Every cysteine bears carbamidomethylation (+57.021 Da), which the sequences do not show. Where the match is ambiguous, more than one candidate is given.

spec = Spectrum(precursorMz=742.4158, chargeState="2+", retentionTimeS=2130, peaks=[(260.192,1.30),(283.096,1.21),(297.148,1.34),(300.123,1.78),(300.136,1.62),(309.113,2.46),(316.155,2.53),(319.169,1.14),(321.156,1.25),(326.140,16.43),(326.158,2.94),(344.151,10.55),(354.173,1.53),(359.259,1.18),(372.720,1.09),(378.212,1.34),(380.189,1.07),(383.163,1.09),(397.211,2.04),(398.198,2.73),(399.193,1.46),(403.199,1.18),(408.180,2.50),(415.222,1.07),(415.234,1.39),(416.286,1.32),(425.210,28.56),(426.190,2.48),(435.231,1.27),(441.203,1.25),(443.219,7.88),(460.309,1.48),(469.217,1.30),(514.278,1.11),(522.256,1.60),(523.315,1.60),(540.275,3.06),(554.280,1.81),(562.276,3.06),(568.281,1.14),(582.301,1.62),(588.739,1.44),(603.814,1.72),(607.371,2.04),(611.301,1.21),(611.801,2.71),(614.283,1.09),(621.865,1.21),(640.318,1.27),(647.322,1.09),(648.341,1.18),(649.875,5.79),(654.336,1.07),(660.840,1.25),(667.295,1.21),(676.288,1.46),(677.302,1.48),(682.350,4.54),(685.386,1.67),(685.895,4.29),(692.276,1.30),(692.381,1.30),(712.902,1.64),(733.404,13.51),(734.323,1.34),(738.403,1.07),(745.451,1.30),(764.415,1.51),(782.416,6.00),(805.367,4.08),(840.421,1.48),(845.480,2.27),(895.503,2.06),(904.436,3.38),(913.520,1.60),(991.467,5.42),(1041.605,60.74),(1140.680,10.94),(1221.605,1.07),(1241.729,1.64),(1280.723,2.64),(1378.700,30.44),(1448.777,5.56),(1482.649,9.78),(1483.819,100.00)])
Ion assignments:
* 260.192 = y2 +IK
* 359.259 = y3 +V
* 460.309 = y4 +T
* 607.371 = y5 +F
* 845.480 = y7 +TH
* 1041.605 = y9 +PV
* 1140.680 = y10 +V
* 1241.729 = y11 +T
* 649.875 = y12(2+) +G
* 685.386 = y13(2+) +A
* 344.151 = b4
* 443.219 = b5 +V
* 540.275 = b6 +P
* 1280.723 = y12-H2O
* 326.140 = b4-H2O
* 425.210 = b5-H2O
* 426.190 = b5-NH3
* 522.256 = b6-H2O
* 554.280 = b11-H2O(2+)
* 603.814 = b12-H2O(2+)
* 660.840 = b13-NH3(2+)
* 733.404 = parent-H2O(2+)
* 1483.819 = parent
* 435.231 = int PVTH
* 582.301 = int PVTHF
Matches:
1) NAGTVPVTHFTVIK - almost certain, 99%
Mods: none; Calculated monoisotopic mass: 1482.8195 Da; Error: -1.6 ppm; Bond coverage: 11 of 13; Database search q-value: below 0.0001; Observed mass: 1482.817 Da

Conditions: Cleaved with trypsin.